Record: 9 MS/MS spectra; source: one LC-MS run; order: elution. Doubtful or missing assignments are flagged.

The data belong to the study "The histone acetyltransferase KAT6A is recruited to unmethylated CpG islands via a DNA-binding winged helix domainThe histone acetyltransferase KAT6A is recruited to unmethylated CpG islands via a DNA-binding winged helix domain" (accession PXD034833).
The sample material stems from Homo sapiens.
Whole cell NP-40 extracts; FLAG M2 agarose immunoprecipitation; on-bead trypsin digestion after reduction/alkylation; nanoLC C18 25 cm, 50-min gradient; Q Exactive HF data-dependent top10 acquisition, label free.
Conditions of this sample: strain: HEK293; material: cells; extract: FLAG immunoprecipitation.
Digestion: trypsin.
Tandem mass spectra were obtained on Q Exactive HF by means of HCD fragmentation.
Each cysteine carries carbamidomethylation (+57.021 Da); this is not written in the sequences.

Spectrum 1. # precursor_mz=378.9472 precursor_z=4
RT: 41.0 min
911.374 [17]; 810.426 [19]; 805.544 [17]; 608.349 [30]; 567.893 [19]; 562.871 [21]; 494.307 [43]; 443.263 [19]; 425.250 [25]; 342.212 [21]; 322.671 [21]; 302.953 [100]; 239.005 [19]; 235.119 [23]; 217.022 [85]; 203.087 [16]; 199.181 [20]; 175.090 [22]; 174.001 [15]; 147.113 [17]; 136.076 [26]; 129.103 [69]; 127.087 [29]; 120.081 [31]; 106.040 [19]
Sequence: KNVTEMAMNPHIK (99%)
PTMs: none
Error: +0.6 ppm
Source protein: ATP-dependent RNA helicase DDX50 (DDX50, Q9BQ39)
Taxon: Homo sapiens
Ion assignments: y1-H2O = 129.103; y1 = 147.113; b3 = 342.212; b4-H2O = 425.250; b4 = 443.263; y4 = 494.307; y5 = 608.349; y7 = 810.426

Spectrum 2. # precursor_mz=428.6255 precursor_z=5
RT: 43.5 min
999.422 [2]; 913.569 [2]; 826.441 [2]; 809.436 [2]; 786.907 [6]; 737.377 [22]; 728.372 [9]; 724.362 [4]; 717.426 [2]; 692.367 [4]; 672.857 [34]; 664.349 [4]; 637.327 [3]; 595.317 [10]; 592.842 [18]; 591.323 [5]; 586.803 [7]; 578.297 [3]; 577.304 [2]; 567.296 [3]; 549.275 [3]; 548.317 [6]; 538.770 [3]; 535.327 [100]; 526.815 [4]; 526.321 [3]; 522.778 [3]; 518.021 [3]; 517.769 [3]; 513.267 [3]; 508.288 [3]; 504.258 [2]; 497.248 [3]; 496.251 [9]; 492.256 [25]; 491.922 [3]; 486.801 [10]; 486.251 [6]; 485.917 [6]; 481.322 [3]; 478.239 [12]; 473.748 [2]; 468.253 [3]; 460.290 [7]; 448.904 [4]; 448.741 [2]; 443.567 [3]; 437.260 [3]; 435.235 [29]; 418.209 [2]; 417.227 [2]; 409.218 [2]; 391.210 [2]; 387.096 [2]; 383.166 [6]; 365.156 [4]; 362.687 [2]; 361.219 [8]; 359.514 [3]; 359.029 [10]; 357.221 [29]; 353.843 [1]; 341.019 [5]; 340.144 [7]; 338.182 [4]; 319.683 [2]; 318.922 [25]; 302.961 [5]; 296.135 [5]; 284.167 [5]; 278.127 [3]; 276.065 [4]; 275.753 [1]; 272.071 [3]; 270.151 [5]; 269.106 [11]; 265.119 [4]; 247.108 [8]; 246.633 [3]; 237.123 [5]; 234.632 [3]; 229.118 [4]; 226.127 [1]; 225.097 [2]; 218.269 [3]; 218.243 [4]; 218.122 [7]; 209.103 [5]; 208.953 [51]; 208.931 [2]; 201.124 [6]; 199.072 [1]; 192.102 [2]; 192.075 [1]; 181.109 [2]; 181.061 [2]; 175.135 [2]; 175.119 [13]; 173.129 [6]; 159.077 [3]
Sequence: ASAHSIVECDPVRKEVSVR (99%)
PTMs: only the fixed ones
Error: +0.4 ppm
Source protein: Kinesin-like protein KIF11 (KIF11, P52732)
Taxon: Homo sapiens
Ion assignments: b2 = 159.077; int. SI-CO = 173.129; y1 = 175.119; int. AH-CO = 181.109; int. SI = 201.124; int. AH = 209.103; int. HS = 225.097; int. VE = 229.118; int. CD = 276.065; int. SAH-H2O = 278.127; int. SAH = 296.135; int. HSI = 338.182; y9+++ = 357.221; y3 = 361.219; int. SAHS = 383.166; int. AHSI = 409.218; y11+++ = 448.904; y4 = 460.290; int. DPVR = 468.253; int. PVRK = 481.322; y8++ = 486.801; y12+++ = 491.922; y9-H2O++ = 526.321; y9-NH3++ = 526.815; y9++ = 535.327; b6-H2O = 549.275; b6 = 567.296; y10++ = 592.842; y16+++ = 637.327; y11-NH3++ = 664.349; y11++ = 672.857; y6 = 717.426; y12-H2O++ = 728.372; y12++ = 737.377; y13++ = 786.907

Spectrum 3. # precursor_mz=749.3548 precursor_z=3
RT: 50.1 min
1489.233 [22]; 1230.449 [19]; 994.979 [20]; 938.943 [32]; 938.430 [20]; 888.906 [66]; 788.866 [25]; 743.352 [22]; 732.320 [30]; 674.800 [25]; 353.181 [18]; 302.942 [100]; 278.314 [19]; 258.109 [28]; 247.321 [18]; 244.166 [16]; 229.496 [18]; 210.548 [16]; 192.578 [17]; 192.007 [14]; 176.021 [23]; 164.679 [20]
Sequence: QELVAELDQDEKDQQNTSR (90%)
PTMs: none
Error: -1.5 ppm
Source protein: Mitogen-activated protein kinase kinase kinase 7 (MAP3K7, O43318)
Taxon: Homo sapiens
Ion assignments: b2 = 258.109; b3-H2O = 353.181; y11++ = 674.800; y12++ = 732.320; precursor-H2O+++ = 743.352; y13++ = 788.866; y15++ = 888.906; y16++ = 938.430; y17++ = 994.979

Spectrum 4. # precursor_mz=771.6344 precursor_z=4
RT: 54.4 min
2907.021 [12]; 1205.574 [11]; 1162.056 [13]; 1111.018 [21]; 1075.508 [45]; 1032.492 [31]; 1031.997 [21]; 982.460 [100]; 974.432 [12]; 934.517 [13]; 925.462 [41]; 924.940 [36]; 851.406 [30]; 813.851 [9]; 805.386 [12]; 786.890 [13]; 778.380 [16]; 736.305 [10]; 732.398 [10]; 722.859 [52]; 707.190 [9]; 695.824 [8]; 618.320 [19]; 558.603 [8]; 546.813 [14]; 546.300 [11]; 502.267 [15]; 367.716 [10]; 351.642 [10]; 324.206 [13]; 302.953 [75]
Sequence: RKYGGISTASVDFEQPTRDGLGSDNIGSR (90%)
PTMs: none
Error: +0.5 ppm
Source protein: RNA-binding protein 10 (RBM10, P98175)
Taxon: Homo sapiens
Ion assignments: b10-H2O++ = 502.267; y5 = 546.300; b12++ = 618.320; y14++ = 722.859; y15-NH3++ = 778.380; y15++ = 786.890; y8 = 805.386; y16++ = 851.406; y17++ = 924.940; b9 = 934.517; y18++ = 982.460; y19++ = 1031.997; y19++ isotope = 1032.492; y20++ = 1075.508; y21++ = 1111.018

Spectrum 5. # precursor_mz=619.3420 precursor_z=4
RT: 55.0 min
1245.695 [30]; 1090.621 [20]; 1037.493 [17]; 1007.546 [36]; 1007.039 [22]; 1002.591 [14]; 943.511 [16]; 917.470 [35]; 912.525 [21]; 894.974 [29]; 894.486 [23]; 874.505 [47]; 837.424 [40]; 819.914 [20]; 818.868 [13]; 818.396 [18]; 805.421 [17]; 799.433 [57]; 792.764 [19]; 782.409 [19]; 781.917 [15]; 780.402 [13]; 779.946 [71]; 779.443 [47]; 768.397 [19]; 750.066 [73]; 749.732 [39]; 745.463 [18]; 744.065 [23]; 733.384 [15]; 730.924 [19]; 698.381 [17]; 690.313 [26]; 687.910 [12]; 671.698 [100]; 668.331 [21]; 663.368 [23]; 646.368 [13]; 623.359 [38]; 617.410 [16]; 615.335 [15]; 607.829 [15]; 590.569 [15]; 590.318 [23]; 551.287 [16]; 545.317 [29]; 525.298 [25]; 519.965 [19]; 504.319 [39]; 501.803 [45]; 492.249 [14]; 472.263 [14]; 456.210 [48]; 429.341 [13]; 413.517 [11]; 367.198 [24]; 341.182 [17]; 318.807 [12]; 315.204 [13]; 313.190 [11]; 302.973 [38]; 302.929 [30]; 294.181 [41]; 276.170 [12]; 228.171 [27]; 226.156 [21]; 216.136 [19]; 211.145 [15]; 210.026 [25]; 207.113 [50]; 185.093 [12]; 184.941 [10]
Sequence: VKSFPKDDPSKPVHLTAFLGYK (99%)
PTMs: none
Error: +0.8 ppm
Source protein: Large ribosomal subunit protein uL3 (RPL3, P39023)
Taxon: Homo sapiens
Ion assignments: b2-NH3 = 211.145; b2 = 228.171; int. PSK = 313.190; b3 = 315.204; y6-NH3++ = 341.182; y3 = 367.198; int. PKDD = 456.210; y14+++ = 519.965; y9++ = 525.298; b10++ = 551.287; b11++ = 615.335; y11++ = 623.359; int. PSKPVH = 646.368; y18+++ = 671.698; y6 = 698.381; y13++ = 730.924; y20+++ = 749.732; y20+++ isotope = 750.066; y14++ = 779.443; y14++ isotope = 779.946; b14++ = 781.917; y7-NH3 = 782.409; y7 = 799.433; y16++ = 894.486; y8 = 912.525; b8 = 917.470; y18++ = 1007.039; y18++ isotope = 1007.546; y11 = 1245.695

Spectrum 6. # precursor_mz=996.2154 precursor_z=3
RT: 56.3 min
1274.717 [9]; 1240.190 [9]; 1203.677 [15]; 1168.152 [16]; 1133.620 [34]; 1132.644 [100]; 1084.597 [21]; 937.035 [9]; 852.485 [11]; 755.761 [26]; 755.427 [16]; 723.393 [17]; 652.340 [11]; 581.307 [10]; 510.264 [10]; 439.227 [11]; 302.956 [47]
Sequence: GAPAAAAAAAPPPTPAPPPPPAPVAAAAPARAPR (60%); or something unlisted (40%)
Ion assignments: b6 = 439.227; b7 = 510.264; b8 = 581.307; b9 = 652.340; b10 = 723.393; y16++ = 755.427; y18++ = 852.485; y24++ = 1132.644; y25++ = 1168.152; y26++ = 1203.677; y28++ = 1274.717

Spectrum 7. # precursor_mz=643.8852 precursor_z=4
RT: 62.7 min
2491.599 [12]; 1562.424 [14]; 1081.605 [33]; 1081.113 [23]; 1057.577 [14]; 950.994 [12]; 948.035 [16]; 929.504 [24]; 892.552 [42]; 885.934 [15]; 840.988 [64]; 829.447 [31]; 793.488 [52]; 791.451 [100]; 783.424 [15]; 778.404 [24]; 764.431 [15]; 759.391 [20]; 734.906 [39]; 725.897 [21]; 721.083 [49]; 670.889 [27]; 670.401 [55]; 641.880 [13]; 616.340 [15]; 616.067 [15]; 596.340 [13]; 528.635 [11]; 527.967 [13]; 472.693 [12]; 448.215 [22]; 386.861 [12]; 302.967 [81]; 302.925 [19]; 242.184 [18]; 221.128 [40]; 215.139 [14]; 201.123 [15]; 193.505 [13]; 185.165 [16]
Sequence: GLLKPGLNVVLEGPKKAVNDVNGLK (90%)
PTMs: none
Error: +0.2 ppm
Source protein: Probable rRNA-processing protein EBP2 (EBNA1BP2, Q99848)
Taxon: Homo sapiens
Ion assignments: y2-H2O = 242.184; y15+++ = 527.967; y12++ = 641.880; y13++ = 670.401; y21+++ = 721.083; y14-H2O++ = 725.897; y14++ = 734.906; y7 = 759.391; y15++ = 791.451; b8 = 793.488; y16++ = 840.988; b9 = 892.552; y9 = 929.504; y21++ = 1081.113; y21++ isotope = 1081.605

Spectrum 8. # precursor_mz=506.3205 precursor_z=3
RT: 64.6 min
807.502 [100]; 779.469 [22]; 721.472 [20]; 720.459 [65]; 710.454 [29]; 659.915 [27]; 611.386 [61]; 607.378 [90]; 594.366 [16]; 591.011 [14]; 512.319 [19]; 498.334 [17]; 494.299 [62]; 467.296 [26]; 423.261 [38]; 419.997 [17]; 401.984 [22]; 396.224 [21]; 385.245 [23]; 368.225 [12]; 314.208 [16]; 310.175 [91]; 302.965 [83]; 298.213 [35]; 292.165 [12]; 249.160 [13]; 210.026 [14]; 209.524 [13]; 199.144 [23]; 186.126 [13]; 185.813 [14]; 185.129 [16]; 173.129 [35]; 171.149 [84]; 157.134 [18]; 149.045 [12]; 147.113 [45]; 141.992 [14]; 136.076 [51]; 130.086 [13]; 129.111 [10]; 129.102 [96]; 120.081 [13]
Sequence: VVKVANVSLLALYK (99%)
PTMs: none
Error: +0.5 ppm
Source protein: Small ribosomal subunit protein uS12 (RPS23, P62266)
Taxon: Homo sapiens
Ion assignments: y1-H2O = 129.102; y1-NH3 = 130.086; imm Y = 136.076; y1 = 147.113; int. LA-CO = 157.134; a2 = 171.149; int. LA = 185.129; b2 = 199.144; y2-H2O = 292.165; int. LLA = 298.213; y2 = 310.175; int. SLL = 314.208; int. SLLA = 385.245; y3 = 423.261; y4 = 494.299; b6-NH3 = 594.366; y5 = 607.378; b6 = 611.386; y12++ = 659.915; b7 = 710.454; y6 = 720.459; b8-H2O = 779.469; y7 = 807.502

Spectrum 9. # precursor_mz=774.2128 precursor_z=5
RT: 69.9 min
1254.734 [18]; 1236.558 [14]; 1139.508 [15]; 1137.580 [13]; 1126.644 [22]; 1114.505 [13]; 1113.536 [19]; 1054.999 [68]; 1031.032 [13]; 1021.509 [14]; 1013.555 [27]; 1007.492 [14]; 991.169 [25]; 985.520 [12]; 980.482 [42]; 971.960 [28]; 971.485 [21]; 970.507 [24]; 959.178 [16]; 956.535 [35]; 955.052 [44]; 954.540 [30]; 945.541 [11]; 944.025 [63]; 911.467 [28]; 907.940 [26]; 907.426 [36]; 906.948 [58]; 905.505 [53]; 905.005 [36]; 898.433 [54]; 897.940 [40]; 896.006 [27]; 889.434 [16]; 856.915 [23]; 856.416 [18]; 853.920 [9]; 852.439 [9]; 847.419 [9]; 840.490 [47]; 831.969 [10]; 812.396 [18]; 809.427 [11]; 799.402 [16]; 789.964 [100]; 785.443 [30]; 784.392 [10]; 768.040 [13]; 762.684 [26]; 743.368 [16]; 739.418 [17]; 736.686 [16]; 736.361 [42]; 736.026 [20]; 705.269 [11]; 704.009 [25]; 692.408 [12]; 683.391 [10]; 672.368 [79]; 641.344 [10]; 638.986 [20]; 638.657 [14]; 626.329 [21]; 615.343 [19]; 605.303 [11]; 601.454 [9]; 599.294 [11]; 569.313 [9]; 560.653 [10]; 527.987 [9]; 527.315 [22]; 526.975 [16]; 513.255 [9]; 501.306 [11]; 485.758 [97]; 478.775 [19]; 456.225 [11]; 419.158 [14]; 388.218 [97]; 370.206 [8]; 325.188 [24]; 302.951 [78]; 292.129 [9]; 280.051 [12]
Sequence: AMDTPKPAVSDEKNINTFVETPVQKLDLLGNLPGSK (99%)
PTMs: none
Error: +3.6 ppm
Source protein: Proliferation marker protein Ki-67 (MKI67, P46013)
Taxon: Homo sapiens
Ion assignments: int. PVQ = 325.188; y4-H2O = 370.206; y4 = 388.218; b4 = 419.158; y5 = 501.306; y15+++ = 526.975; y16+++ = 560.653; y6 = 615.343; y7 = 672.368; y13-NH3++ = 683.391; y8 = 785.443; y15++ = 789.964; b15++ = 799.402; b8 = 812.396; y16-NH3++ = 831.969; y16++ = 840.490; b16-H2O++ = 847.419; b16++ = 856.416; b16++ isotope = 856.915; y17-H2O++ = 896.006; b17-H2O++ = 897.940; b17-NH3++ = 898.433; y17++ = 905.005; y17++ isotope = 905.505; b17++ = 906.948; b9 = 911.467; y18-H2O++ = 945.541; y18++ = 954.540; b18-H2O++ = 971.485; b18-NH3++ = 971.960; b18++ = 980.482; y10 = 1013.555; b19-NH3++ = 1021.509; b11 = 1113.536; y11 = 1126.644; y12 = 1254.734